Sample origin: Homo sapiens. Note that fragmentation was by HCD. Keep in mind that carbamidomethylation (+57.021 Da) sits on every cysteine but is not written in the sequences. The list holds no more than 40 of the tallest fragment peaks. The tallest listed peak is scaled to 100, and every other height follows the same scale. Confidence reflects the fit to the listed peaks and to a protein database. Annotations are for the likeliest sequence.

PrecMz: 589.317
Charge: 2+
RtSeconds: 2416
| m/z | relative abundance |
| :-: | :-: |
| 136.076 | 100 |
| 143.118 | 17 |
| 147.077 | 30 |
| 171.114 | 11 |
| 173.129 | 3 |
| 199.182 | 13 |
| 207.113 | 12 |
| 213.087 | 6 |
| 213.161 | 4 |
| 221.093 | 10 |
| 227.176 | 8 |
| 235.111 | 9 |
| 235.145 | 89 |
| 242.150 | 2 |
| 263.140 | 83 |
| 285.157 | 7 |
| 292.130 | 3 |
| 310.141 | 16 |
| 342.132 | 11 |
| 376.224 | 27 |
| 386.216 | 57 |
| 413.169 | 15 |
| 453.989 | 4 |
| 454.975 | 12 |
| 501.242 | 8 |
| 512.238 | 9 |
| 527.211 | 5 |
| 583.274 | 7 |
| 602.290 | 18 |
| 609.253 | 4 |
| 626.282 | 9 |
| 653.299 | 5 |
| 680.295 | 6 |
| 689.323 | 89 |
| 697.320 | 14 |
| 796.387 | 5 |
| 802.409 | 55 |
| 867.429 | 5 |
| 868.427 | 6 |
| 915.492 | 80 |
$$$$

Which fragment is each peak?
386.216	y4
501.242	y5
602.290	y6
689.323	y7
802.409	y8
915.492	y9
263.140	b2
376.224	b3
235.145	a2
199.182	int. LL-CO
213.161	int. VL
227.176	int. LL
136.076	Y immonium

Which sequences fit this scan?
YVLLSTDGPGR, probability 99%

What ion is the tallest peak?
The peak at m/z 136.076 is the ion Y immonium, which here means the immonium ion of tyrosine.

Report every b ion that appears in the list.
b2 and b3.